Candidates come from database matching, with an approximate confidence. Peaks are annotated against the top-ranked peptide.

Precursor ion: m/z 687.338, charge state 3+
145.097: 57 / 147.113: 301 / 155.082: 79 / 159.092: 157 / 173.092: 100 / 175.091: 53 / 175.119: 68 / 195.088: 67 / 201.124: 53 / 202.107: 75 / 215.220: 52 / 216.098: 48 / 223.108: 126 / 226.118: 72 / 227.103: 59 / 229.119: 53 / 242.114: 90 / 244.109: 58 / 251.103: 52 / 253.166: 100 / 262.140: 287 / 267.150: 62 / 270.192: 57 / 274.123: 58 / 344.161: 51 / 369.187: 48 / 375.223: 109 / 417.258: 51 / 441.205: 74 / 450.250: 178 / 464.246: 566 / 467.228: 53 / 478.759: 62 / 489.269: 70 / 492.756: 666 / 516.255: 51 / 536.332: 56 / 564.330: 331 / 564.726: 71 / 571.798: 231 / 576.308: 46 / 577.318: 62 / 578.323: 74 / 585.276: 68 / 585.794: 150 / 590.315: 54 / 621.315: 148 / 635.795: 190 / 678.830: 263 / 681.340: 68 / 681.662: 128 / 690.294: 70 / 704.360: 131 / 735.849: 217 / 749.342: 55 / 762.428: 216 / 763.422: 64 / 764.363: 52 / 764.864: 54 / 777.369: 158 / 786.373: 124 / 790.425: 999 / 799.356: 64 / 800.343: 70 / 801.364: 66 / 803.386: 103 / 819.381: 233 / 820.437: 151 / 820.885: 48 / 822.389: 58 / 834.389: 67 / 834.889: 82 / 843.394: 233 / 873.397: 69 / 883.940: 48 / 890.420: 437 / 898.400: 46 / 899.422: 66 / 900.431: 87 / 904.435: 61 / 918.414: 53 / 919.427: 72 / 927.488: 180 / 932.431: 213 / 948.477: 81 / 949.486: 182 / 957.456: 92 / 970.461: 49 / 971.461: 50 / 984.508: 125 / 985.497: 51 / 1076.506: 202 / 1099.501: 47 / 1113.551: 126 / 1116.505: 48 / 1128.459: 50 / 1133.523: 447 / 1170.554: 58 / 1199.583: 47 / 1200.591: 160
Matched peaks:
  147.113 y1
  262.140 y2
  375.223 y3
  489.269 y4
  590.315 y5
  704.360 y6
  819.381 y7
  890.420 y8
  1076.506 y9
  1133.523 y10
  635.795 y11++
  270.192 b2
  417.258 b3
  564.330 b4
  790.425 b6
  927.488 b7
  464.246 b7++
  984.508 b8
  492.756 b8++
  585.794 b9++
  621.315 b10++
  678.830 b11++
  735.849 b12++
  786.373 b13++
  843.394 b14++
  957.456 b16++
  873.397 y8-NH3
  1116.505 y10-NH3
  253.166 b2-NH3
  777.369 b13-H2O++
  834.389 b14-H2O++
  834.889 b14-NH3++
  536.332 a4
  762.428 a6
  681.340 p-H2O+++
  681.662 p-NH3+++
  195.088 internal HG
  201.124 internal LD-CO
  216.098 internal NT
  227.103 internal PE
  229.119 internal LD
  244.109 internal GW
  159.092 immonium W
Match: IRFFPEHGWADNTNLDK
Confidence in the match: very high
Other possibilities: nothing close
Modified residues: none | Monoisotopic mass: 2058.9912 Da | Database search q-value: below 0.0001 | Protein match: Catalase is an enzyme, present in all aerobic cells, that decomposes hydrogen peroxide to molecular (CAT, D8LN39) | Species: Ectocarpus siliculosus

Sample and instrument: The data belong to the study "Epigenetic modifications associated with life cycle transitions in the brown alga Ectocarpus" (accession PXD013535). organism=Ectocarpus siliculosus. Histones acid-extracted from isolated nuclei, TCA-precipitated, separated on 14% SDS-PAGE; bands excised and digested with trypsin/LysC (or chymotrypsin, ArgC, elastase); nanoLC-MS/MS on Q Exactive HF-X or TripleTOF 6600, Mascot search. The sample: strain: Ec32; material: histones from isolated nuclei; extract: acid-extracted histones, SDS-PAGE gel band, protease digest. Protein digestion was performed with trypsin. Mass spectrometer: Q Exactive HF-X. Fragmentation method: HCD.